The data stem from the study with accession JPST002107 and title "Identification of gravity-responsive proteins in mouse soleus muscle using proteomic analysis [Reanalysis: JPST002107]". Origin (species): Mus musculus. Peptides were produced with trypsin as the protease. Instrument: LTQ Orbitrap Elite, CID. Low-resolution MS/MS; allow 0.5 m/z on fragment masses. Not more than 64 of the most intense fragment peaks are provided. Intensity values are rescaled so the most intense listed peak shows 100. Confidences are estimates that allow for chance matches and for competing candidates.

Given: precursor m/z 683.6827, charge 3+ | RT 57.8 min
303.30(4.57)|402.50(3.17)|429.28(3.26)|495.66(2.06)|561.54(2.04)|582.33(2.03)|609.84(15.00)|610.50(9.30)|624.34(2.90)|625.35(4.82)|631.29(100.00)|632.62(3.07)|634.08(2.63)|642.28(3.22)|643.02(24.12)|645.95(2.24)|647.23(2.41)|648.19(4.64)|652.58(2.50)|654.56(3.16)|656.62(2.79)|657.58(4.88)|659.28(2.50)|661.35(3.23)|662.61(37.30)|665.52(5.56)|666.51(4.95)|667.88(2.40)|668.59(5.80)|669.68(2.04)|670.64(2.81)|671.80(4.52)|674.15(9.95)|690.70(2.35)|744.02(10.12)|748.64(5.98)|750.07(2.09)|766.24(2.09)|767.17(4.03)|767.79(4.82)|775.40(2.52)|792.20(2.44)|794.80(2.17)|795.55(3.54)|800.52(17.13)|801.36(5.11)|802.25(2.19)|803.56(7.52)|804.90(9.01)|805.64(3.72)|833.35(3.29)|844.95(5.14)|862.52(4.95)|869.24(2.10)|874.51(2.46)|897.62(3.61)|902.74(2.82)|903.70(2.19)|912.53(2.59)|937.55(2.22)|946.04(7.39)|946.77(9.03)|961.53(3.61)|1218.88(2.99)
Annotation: 303.30 is y2, 803.56 is y6, 804.90 is y13²⁺, 897.62 is y15²⁺, 946.04 is y16²⁺, 800.52 is b15-H2O²⁺, 631.29 is y10²⁺ or y16³⁺
Peptide call: SAPGKLSM[+15.9949]DMLVLEEEKR (more likely than not); else SAPGKLSMDM[+15.9949]LVLEEEKR (less likely)
Too few site-determining ions to place the modification firmly.
Species: Mus musculus